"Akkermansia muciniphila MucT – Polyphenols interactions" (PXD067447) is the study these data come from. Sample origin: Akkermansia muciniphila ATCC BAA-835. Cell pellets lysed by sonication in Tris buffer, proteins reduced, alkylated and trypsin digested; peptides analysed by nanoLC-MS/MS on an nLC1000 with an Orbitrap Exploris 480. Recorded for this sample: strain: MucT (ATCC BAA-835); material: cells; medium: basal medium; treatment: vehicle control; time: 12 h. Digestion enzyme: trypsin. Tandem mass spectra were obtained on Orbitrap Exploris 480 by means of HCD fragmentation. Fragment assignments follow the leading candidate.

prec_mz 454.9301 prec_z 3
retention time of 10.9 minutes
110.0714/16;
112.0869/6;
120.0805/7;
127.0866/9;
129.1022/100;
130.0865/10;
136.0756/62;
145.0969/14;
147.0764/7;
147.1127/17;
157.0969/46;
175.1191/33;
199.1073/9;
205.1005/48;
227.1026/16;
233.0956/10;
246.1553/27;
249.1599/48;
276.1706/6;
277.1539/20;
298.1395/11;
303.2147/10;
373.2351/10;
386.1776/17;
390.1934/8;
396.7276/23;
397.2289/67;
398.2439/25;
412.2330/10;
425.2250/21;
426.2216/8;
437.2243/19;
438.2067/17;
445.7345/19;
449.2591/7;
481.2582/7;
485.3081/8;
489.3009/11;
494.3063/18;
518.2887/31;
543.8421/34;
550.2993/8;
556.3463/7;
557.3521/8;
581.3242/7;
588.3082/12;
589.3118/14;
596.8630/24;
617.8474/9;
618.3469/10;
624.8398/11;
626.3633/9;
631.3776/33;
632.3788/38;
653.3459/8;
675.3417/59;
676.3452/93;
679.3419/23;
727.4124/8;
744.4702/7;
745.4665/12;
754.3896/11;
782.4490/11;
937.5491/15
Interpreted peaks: {"129.1022": "y1-H2O", "147.1127": "y1", "110.0714": "immonium H", "937.5491": "y9", "145.0969": "y3++", "489.3009": "y5", "130.0865": "y1-NH3", "412.2330": "y8-NH3++", "618.3469": "y12++ isotope", "617.8474": "y12++", "626.3633": "y6", "727.4124": "y7", "449.2591": "precursor-NH3+++", "481.2582": "b9++"}
Rank 1: KPEAPLTHSLAAK (prob. 0.90)
Chemical formula: C61H103N17O18
Intensity explained: 18%
Bond coverage: 8 of 12
Protein's organism: Akkermansia muciniphila
Order not fixed by the main ion series: P2-A4, P5-L6